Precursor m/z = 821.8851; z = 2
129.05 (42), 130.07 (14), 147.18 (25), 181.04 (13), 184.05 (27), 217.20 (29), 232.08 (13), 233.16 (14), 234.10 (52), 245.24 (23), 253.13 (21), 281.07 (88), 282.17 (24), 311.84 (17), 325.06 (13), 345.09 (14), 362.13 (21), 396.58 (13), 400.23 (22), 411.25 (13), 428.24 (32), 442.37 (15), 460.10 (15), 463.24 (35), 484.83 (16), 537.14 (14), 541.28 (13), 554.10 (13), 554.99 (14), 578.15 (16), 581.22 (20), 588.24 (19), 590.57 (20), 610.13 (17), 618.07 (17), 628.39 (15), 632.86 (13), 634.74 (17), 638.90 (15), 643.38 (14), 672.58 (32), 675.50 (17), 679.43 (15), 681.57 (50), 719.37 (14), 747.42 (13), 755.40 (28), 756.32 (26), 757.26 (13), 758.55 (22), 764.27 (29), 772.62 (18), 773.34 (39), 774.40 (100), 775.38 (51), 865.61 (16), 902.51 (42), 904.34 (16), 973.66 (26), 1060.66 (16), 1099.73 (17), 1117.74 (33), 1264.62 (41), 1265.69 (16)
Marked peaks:
* 147.18 = y1
* 234.10 = y2
* 463.24 = y4
* 578.15 = y5
* 774.40 = y7
* 902.51 = y8
* 973.66 = y9
* 1060.66 = y10
* 1117.74 = y11
* 1264.62 = y12
* 681.57 = y13++
* 129.05 = y1-H2O
* 217.20 = y2-NH3
* 345.09 = y3-NH3
* 672.58 = y13-H2O++
* 184.05 = b2-H3PO4
* 281.07 = b3-H3PO4
* 428.24 = b4-H3PO4
* 643.38 = b7-H3PO4
* 362.13 = y3 or b3-NH3
* 773.34 = parent-H3PO4++
* 775.38 = y7 13C
* 1265.69 = y12 13C
Ranked matches:
- S(+79.97)NPFGSAKPVDTQSK (firm, 99%)
Modifications: phosphorylation on S1
Error: +9.5 ppm
Intensity explained: 55%
Bond coverage: 11 of 14
Observed mass: 1641.756 Da

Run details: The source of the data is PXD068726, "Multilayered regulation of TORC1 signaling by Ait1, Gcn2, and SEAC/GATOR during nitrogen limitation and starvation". The sample was obtained from Saccharomyces cerevisiae. Proteolysis was carried out with trypsin. Tandem mass spectra were obtained on Orbitrap Fusion Lumos. Expect fragment mass errors of up to 0.5 m/z.